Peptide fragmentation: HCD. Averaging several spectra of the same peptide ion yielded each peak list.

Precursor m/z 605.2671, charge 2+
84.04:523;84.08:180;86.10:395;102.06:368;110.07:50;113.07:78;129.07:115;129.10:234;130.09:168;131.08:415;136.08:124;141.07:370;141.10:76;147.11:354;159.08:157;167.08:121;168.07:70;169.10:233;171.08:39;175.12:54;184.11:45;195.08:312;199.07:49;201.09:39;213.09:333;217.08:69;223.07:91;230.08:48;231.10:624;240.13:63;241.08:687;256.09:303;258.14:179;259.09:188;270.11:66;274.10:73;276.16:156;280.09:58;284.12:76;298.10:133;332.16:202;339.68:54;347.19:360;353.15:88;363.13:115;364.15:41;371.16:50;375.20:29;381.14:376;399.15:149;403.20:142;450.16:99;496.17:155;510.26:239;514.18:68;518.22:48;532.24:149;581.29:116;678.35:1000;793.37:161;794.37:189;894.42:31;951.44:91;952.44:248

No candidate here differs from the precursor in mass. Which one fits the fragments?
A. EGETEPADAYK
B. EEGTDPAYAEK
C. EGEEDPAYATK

Which one? B, EEGTDPAYAEK.

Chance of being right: 99%
Peak labels:
678.35 y6
241.08 b2-H2O
231.10 a2
84.04 immonium E-H2O
131.08 int. GT-CO
141.07 int. GT-H2O
102.06 a1
347.19 y3
147.11 y1
213.09 int. DP
256.09 int. GTD-H2O
510.26 y4
129.10 y1-H2O
169.10 int. PA
332.16 int. PAY
259.09 b2
84.08 immonium K-NH3
258.14 y2-H2O
130.09 y1-NH3
793.37 y7
159.08 int. GT
276.16 y2
532.24 int. PAYAE
399.15 b4-H2O
403.20 int. PAYA
298.10 b3-H2O
136.08 immonium Y
581.29 y5
951.44 y9
284.12 int. DPA
141.10 int. PA-CO
274.10 int. GTD
217.08 int. TD
514.18 b5-H2O
339.68 y6 2+
371.16 int. GTDP
199.07 int. TD-H2O
364.15 int. YAE
201.09 int. AE
894.42 y8